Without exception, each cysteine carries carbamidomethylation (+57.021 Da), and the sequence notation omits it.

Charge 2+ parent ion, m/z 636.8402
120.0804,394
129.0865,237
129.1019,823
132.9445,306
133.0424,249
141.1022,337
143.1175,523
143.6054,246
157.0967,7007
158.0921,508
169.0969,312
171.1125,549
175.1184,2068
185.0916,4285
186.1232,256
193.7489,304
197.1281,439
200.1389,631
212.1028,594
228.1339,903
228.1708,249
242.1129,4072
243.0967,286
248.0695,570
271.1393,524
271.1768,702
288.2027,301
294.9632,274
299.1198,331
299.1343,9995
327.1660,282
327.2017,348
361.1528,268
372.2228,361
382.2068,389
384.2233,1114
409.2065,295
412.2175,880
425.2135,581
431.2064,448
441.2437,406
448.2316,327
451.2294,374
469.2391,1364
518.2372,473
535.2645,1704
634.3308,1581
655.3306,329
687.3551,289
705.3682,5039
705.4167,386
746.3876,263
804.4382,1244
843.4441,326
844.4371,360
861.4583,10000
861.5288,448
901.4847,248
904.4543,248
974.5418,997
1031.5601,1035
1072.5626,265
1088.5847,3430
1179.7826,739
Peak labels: immonium C(cam) (133.04); internal-GI-CO (143.12); a(2) (157.10); y(1)-NH3 (158.09); internal-GI (171.11); y(1) (175.12); b(2) (185.09); internal-GGI (228.13); b(3) (242.11); internal-SC (248.07); a(4) (271.14); y(2)-NH3 (271.18); y(2) (288.20); b(4) (299.13); internal-GIGV (327.20); internal-SCI (361.15); a(5) (384.22); b(5) (412.22); y(3)-NH3 (431.21); a(6) (441.24); y(3) (448.23); b(6)-H2O (451.23); b(6) (469.24); y(4)-NH3 (518.24); y(4) (535.26); y(5) (634.33); y(6)-H2O (687.36); y(6) (705.37); y(7) (804.44); y(8)-H2O (843.44); y(8)-NH3 (844.44); y(8) (861.46); y(9) (974.54); y(10) (1031.56); y(11) (1088.58)
Likeliest peptide: [+26.0157]-SAGGIGVAVSCIR, strong, 90%
Precursor error: +0.2 ppm; Backbone bonds with an ion: 11 of 12; Source protein: Ribonucleoside-diphosphate reductase large subunit (RRM1, P23921); Position in protein: 244-256; Protein's organism: Homo sapiens; Neutral mass: 1271.666 Da

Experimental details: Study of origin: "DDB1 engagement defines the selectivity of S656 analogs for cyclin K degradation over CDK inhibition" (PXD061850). Taxon: Homo sapiens. Experimental condition: strain: OCI-AML5; material: cells. Proteolysis was carried out with trypsin. The spectra come from Q Exactive HF, and fragmentation was by HCD.